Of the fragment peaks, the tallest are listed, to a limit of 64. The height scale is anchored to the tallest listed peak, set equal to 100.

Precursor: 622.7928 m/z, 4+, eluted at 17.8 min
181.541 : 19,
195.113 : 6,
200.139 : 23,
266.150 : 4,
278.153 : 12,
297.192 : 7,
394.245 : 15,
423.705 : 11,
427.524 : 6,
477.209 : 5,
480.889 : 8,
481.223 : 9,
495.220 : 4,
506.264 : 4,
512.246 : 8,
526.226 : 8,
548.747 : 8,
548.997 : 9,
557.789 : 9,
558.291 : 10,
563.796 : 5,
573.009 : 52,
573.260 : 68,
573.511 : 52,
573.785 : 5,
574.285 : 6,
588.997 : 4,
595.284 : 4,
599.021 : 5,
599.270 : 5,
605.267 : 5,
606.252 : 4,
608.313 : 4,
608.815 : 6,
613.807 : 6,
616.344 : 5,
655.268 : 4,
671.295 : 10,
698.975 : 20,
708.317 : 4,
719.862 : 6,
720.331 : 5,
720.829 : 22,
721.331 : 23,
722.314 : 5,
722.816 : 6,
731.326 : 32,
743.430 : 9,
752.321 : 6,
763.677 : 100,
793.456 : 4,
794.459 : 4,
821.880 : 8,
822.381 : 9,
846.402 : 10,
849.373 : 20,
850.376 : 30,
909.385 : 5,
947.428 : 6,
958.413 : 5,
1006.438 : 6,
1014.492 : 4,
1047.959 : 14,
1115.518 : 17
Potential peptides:
- AKPPPGGGEQEPPPPPAPQDVEMK with a calcium ion in place of two protons (+37.947 Da) (unlocalised) | toss-up
Fragment assignments: {"y22++++ isotope": 573.26, "y22++++ 2nd isotope": 573.51, "y22++++": 573.01, "b2+": 200.14, "y15++": 849.37, "b4+": 394.25, "y20++": 1047.96, "y2+": 278.15, "y7++": 423.71, "y7+": 846.40, "b17++ isotope": 822.38, "y21++++ isotope": 549.00, "b17++": 821.88, "y21++++": 548.75, "b3+": 297.19, "y4+": 506.26, "y9+": 1014.49, "b6-NH3++": 266.15}

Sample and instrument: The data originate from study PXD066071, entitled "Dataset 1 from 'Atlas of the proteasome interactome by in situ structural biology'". Species: Homo sapiens. Proteins were proteolysed with trypsin. MS/MS acquired on Orbitrap Eclipse.